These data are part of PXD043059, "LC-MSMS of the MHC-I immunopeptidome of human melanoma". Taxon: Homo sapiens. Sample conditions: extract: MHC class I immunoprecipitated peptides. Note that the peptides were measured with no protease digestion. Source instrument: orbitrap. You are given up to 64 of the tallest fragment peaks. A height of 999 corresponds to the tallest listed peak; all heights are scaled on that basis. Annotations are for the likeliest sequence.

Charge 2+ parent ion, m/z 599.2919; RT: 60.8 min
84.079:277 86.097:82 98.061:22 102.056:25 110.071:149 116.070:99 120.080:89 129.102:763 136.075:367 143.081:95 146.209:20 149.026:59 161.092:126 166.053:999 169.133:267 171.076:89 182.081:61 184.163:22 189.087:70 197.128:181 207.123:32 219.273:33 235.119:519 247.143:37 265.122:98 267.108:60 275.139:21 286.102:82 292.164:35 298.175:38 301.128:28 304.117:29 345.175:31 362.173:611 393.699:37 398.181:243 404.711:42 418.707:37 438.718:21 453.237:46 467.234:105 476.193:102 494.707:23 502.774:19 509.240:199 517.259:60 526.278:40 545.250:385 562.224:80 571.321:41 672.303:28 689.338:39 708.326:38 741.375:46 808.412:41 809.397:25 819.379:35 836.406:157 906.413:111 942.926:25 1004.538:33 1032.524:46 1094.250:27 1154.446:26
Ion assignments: y1+ (166.053); y2+ (265.122); y3+ (362.173); y4+ (509.240); y5+ (672.303); y7+ (906.413); b2+ (292.164); b4+ (526.278); b5+ (689.338); b5++ (345.175); b6+ (836.406); b6++ (418.707); b7++ (467.234); b8+ (1032.524); y1-CH4SO+ (102.056); y3-CH4SO+ (298.175); b2-NH3+ (275.139); b6-NH3+ (819.379); a6+ (808.412); a8+ (1004.538); internal-PV-CO (169.133); internal-PV (197.128); internal-PH-CO (207.123); internal-PH (235.119); internal-HY (301.128); internal-YPH (398.181); internal-PHYF (545.250); immonium H (110.071); immonium F (120.080); immonium Y (136.075)
Sequences that fit:
  KYPHYFPVM(ox) (confidence 0.99)
Formula: C59H80N12O13S; Calculated monoisotopic mass: 1196.5689 Da; Explained intensity: 65%; Backbone bonds with an ion: 6 of 8; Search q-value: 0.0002; Protein match: Neurolysin, mitochondrial (NLN, Q9BYT8); Location: 244-252; Protein's organism: Homo sapiens; Precursor neutral mass: 1196.569 Da